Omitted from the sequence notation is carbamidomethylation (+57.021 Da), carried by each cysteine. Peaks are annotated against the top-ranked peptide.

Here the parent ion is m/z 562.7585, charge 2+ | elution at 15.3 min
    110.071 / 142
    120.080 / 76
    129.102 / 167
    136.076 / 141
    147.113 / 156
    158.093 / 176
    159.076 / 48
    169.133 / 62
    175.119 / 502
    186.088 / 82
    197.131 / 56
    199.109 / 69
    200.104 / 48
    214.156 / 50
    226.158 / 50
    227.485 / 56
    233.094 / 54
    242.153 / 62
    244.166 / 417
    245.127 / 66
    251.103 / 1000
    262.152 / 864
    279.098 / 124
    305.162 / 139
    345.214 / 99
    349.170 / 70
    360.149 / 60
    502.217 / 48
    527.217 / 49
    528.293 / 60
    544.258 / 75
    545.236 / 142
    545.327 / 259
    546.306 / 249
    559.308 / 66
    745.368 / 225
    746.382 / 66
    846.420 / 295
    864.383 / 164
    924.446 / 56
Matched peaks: 147.113 (y1) | 244.166 (y2) | 345.214 (y3) | 559.308 (y5) | 745.368 (y7) | 846.420 (y8) | 279.098 (b2) | 129.102 (y1-H2O) | 251.103 (a2) | 136.076 (Y immonium)
Match: DYTGEDVTPK (prob. 99%)
PTMs: none; Share of listed intensity explained: 41%; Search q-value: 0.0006; From protein: Legumain (LGMN, Q95M12); Protein's organism: Bos taurus; Precursor neutral mass: 1123.502 Da

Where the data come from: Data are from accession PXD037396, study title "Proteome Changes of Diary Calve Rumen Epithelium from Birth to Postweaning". The sample under study is from Bos taurus. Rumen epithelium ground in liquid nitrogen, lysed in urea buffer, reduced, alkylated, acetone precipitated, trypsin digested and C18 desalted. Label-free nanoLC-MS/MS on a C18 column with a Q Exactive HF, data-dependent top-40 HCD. Conditions of this sample: strain: Holstein; material: rumen epithelium. Enzymatic digestion was performed using trypsin. Recorded with HCD fragmentation (instrument: Q Exactive HF).